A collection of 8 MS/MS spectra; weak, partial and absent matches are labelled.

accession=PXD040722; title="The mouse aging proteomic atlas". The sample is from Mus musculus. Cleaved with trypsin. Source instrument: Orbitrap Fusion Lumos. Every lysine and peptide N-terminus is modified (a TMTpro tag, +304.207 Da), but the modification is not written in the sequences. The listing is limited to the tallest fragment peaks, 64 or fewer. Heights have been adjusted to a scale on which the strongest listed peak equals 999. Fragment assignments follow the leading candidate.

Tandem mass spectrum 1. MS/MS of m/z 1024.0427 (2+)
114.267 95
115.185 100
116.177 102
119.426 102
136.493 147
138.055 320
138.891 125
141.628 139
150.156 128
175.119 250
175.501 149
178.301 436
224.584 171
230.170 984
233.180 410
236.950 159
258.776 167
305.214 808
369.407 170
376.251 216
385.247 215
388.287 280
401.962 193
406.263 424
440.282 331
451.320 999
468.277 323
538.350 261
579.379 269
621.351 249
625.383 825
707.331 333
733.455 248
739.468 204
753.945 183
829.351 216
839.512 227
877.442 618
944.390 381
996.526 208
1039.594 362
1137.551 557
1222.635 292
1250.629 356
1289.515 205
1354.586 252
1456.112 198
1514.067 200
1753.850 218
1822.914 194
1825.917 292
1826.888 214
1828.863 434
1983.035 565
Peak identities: 451.320 y1 +K; 579.379 y2 +Q; 406.263 b1 +T; 621.351 b4 +GAS; 1137.551 b8; 1250.629 b9 +I; 733.455 y4-CH4SO; 1222.635 y8-H2O; 305.214 whole tag
Plausible peptides:
1. TGASWTDNIM(ox)AQK (prob. 0.80)

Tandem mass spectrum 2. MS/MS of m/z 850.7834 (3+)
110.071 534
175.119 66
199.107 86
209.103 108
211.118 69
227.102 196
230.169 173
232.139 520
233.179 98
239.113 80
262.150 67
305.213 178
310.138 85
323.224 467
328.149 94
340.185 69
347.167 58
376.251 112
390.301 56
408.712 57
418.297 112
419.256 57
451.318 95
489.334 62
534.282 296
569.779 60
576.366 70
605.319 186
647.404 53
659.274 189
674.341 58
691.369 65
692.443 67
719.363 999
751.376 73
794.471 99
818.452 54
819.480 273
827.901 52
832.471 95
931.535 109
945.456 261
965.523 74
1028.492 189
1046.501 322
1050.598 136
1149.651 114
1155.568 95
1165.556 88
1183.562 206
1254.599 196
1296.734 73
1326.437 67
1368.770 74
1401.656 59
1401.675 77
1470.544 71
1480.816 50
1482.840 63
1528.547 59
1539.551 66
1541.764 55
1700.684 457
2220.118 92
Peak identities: none made
Plausible peptides: no confident match

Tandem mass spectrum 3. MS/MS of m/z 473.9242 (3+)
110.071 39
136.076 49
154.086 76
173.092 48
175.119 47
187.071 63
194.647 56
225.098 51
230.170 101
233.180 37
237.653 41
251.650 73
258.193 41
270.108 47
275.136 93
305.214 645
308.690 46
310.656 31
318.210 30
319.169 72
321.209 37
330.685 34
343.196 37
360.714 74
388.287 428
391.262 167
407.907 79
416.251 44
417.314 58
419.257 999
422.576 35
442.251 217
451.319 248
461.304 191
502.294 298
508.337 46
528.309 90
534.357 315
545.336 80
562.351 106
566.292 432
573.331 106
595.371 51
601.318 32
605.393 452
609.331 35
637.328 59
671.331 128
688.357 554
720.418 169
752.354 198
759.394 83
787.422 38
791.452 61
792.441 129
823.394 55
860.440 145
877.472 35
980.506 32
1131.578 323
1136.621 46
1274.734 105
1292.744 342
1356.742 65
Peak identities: none made
Plausible peptides: unidentified

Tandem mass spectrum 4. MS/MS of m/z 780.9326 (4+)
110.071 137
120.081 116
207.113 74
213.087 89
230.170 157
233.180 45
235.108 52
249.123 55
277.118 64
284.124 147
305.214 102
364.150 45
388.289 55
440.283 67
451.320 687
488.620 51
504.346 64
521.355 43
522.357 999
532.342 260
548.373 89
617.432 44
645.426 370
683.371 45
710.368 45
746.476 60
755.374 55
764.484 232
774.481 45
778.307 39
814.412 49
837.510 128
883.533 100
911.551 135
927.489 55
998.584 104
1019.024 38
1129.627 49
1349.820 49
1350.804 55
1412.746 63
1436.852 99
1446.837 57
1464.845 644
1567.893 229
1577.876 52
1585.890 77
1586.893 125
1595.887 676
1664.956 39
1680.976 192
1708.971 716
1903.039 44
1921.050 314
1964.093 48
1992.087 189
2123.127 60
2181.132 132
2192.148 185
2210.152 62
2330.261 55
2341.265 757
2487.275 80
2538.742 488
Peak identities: none made
Plausible peptides: unassigned

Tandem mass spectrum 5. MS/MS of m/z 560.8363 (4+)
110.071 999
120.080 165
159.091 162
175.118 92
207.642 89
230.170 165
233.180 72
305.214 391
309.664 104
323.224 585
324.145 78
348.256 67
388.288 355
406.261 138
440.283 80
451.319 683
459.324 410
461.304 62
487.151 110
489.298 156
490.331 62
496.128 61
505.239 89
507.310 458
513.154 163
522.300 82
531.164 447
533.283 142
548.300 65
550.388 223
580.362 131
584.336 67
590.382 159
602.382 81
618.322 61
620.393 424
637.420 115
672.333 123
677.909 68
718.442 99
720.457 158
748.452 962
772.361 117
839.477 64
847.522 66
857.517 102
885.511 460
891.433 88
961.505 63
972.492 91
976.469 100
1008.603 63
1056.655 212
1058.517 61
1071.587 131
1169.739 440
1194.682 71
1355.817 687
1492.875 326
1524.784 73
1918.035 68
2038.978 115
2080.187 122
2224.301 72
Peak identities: none made
Plausible peptides: no peptide assigned

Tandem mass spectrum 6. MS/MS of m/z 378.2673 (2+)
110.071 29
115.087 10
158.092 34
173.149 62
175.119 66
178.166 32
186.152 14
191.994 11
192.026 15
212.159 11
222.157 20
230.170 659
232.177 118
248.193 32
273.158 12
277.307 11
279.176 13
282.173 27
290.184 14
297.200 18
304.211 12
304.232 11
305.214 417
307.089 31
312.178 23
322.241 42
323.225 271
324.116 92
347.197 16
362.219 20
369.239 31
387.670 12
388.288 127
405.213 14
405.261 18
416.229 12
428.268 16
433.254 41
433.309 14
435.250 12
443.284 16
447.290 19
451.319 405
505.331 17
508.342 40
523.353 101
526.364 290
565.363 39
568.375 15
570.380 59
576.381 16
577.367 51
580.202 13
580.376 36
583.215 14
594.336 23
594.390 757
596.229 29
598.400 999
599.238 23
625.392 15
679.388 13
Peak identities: none made
Plausible peptides: no reliable match

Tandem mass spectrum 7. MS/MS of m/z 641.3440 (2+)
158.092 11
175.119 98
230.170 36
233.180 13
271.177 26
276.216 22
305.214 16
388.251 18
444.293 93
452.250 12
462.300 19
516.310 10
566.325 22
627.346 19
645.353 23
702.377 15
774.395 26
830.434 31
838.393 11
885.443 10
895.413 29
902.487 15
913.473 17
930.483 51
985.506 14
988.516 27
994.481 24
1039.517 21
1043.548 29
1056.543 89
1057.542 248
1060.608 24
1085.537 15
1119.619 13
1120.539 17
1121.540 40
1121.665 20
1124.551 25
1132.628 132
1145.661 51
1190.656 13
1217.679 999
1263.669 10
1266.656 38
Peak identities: 175.119 y1 +R; 444.293 y4 +GVI; 838.393 b4; 895.413 b5 +G; 994.481 b6 +V; 158.092 y1-NH3; 271.177 y2-NH3; 774.395 b4-CH4SO; 930.483 b6-CH4SO; 305.214 whole tag
Plausible peptides:
1. EQEM(ox)GVIR (prob. 0.70)

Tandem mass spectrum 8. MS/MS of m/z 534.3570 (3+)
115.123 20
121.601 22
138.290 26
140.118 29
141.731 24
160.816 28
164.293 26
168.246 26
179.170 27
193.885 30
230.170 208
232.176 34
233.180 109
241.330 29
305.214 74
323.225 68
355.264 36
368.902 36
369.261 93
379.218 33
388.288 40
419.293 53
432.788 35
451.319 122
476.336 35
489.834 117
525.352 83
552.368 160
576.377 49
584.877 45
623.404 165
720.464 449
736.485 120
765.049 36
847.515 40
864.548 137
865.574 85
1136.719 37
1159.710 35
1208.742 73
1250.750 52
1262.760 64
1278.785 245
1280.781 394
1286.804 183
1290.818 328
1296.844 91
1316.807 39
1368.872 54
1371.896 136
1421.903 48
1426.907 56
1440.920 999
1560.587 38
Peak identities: none made
Plausible peptides: unknown